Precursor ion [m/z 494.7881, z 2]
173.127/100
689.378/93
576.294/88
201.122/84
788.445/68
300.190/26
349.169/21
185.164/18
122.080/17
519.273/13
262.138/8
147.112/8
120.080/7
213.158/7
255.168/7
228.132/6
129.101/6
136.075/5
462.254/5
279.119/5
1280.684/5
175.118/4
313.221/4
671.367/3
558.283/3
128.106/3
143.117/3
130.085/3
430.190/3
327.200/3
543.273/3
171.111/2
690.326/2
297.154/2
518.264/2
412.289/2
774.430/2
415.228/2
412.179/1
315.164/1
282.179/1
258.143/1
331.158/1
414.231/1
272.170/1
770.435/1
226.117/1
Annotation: 147.11 -> y1 +K; 262.14 -> y2 +D; 349.17 -> y3 +S; 462.25 -> y4 +L; 519.27 -> y5 +G; 576.29 -> y6 +G; 689.38 -> y7 +L; 788.45 -> y8 +V; 201.12 -> b2 +SL; 300.19 -> b3 +V; 129.10 -> y1-H2O; 130.09 -> y1-NH3; 331.16 -> y3-H2O; 558.28 -> y6-H2O; 671.37 -> y7-H2O; 770.44 -> y8-H2O; 282.18 -> b3-H2O; 173.13 -> a2; 143.12 -> internal-LG-CO; 171.11 -> internal-LG; 185.16 -> internal-LV-CO; 213.16 -> internal-LV; 228.13 -> internal-LGG; 258.14 -> internal-GLS; 315.16 -> internal-GGLS; 327.20 -> internal-VLGG
Best candidate: SLVLGGLSDK - 0.99
Calculated mass: 987.5601 Da; Bond coverage: 8 of 9; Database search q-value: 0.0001; Neutral mass: 987.562 Da; Order not shown by the fragments: S1-L2

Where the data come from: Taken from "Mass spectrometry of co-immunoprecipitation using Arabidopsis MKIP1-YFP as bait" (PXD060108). The sample derives from Arabidopsis thaliana. Conditions of this sample: strain: Col-0; extract: anti-YFP co-immunoprecipitate. The protein sample was treated with trypsin for digestion. The instrument used was Q Exactive. Peaks come from MaxQuant's processed lists, in which most multiply charged fragments are given as 1+.